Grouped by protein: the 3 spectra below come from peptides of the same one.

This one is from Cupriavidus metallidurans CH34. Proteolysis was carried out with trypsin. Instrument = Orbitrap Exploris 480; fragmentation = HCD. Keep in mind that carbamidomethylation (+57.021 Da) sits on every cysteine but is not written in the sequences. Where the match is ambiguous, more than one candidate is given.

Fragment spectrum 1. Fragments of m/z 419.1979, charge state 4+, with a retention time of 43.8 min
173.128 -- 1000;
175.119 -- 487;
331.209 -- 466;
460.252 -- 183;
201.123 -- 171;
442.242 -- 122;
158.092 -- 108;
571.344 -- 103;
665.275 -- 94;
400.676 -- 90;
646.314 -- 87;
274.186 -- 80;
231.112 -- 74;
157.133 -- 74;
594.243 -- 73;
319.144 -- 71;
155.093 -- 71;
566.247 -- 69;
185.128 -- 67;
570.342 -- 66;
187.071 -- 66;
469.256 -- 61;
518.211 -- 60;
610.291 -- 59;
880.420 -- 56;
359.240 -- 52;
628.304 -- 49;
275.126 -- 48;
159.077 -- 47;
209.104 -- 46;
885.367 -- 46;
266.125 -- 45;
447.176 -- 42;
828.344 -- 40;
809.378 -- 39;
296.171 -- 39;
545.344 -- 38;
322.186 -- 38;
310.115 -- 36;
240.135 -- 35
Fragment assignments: y1 at 175.119, y2 at 274.186, y3 at 331.209, y4 at 460.252, y6 at 646.314, y7 at 809.378, y8 at 880.420, b2 at 201.123, y1-NH3 at 158.092, y4-H2O at 442.242, y6-H2O at 628.304, a2 at 173.128, internal-GE-CO at 159.077, internal-GE at 187.071, internal-HA at 209.104, internal-HH at 275.126, internal-GDH at 310.115, internal-GDHH at 447.176
First choice: SLFGDHHAYGEEGVR
Match confidence: very high

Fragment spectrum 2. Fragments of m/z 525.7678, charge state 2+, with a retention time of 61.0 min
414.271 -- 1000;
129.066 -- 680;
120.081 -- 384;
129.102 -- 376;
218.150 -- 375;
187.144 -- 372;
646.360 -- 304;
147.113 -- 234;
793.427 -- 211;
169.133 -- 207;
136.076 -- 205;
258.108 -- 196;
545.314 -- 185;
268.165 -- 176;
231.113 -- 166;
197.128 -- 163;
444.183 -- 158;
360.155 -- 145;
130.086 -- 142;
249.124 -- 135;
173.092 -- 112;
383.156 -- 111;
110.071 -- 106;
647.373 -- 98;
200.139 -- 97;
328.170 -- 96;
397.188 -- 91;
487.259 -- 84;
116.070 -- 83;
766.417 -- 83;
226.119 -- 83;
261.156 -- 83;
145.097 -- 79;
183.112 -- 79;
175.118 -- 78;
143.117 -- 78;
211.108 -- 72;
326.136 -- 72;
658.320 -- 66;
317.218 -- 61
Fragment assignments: y1 at 147.113, y2 at 218.150, y3 at 317.218, y4 at 414.271, y5 at 545.314, y6 at 646.360, y7 at 793.427, b2 at 129.066, b3 at 258.108, y1-H2O at 129.102, y1-NH3 at 130.086, y2-H2O at 200.139, internal-PV-CO at 169.133, internal-PV at 197.128, internal-FT-H2O at 231.113, internal-FT at 249.124, internal-PVA at 268.165, internal-MPV at 328.170, imm F at 120.081
First choice: GAEFTMPVAK
Match confidence: very high

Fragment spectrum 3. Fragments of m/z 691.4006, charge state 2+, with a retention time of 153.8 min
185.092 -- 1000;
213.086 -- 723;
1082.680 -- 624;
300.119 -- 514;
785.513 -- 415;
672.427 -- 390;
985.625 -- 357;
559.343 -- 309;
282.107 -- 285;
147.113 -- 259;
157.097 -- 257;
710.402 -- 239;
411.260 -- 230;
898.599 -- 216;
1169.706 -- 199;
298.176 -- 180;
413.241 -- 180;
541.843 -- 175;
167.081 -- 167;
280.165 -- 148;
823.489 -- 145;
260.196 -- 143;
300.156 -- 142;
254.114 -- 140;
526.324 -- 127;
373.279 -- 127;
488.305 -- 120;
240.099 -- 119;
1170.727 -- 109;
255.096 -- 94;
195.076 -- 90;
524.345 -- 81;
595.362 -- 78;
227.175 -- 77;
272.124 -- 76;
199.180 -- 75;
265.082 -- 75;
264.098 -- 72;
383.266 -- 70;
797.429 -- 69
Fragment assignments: y1 at 147.113, y2 at 260.196, y3 at 373.279, y4 at 488.305, y5 at 559.343, y6 at 672.427, y7 at 785.513, y8 at 898.599, y9 at 985.625, y10 at 1082.680, y10^2 at 541.843, y11 at 1169.706, b2 at 213.086, b3 at 300.119, b2-H2O at 195.076, b3-H2O at 282.107, a2 at 185.092, a3 at 272.124, internal-LL-CO at 199.180, internal-LL at 227.175, internal-PSL-H2O at 280.165, internal-PSL at 298.176, internal-IAD at 300.156, internal-PSLL at 411.260, internal-LIAD at 413.241, internal-PSLLI at 524.345
First choice: DPSPSLLIADLLK
Match confidence: very high

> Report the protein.
methylmalonate-semialdehyde dehydrogenase (CoA acylating) (mmsA, Q1LRY4).

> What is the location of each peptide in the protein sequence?
DPSPSLLIADLLK (186-198), SLFGDHHAYGEEGVR (463-477), GAEFTMPVAK (496-505).

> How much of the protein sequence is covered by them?
38 of 505 residues (8%).